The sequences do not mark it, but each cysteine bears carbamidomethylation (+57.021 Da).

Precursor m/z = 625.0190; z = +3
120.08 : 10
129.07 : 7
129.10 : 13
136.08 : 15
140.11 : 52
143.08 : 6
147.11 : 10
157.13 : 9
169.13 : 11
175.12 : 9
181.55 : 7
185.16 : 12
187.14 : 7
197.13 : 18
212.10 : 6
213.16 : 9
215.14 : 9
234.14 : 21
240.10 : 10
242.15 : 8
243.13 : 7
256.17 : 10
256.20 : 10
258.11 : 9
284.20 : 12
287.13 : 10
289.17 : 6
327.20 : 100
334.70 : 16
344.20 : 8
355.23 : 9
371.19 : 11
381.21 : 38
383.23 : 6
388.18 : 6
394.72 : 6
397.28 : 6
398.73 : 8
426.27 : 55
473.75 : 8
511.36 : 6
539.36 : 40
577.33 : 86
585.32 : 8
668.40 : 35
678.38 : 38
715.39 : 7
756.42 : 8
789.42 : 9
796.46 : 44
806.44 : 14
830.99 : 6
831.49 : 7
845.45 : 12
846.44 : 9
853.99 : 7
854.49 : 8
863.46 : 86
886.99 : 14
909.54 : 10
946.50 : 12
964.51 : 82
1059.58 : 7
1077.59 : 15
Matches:
1. AAK(prop)VLEQLTGQTPVFSK 0.90
Elemental formula: C85H141N21O26
Cleavages seen: 14 of 16
Protein: Large ribosomal subunit protein uL5 (RPL11, P62913)
Residues: 36-52
Protein's organism: Homo sapiens
Order not shown by the fragments: P13-V14
Fragment ions:
mz,ion
120.08,imm. F
129.10,y1-18
143.08,b2
147.11,y1
169.13,internal-PV-28
185.16,internal-VL-28
187.14,internal-LT-28
197.13,internal-PV
213.16,internal-VL
215.14,internal-LT
234.14,y2
240.10,internal-EQ-18
242.15,internal-QL
243.13,internal-LE
256.17,internal-AK(prop)
256.20,internal-K(prop)V-28
258.11,internal-EQ
284.20,internal-K(prop)V
287.13,internal-TGQ
289.17,y5^2
327.20,b3
334.70,b6^2
344.20,internal-PVF
355.23,internal-AK(prop)V
371.19,internal-LEQ
381.21,y3
388.18,internal-TGQT
394.72,y7-18^2
397.28,internal-K(prop)VL
398.73,b7^2
426.27,b4
473.75,y9-18^2
511.36,a5
539.36,b5
577.33,y5
668.40,b6
678.38,y6
715.39,y13-18^2
789.42,y7-17
796.46,b7
806.44,y7
845.45,y8-18
846.44,y8-17
863.46,y8
909.54,b8
946.50,y9-18
964.51,y9
1059.58,y10-18
1077.59,y10

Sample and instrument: The study covers Escherichia coli and Homo sapiens. Experimental condition: strain: A549; material: cells; treatment: 4% formaldehyde fixation; dose: 1 mM labeling reagent; time: 30 min labeling; medium: Ham's F-12K with 10% FBS. enzyme=trypsin. Spectra from Orbitrap Eclipse, fragmentation method HCD.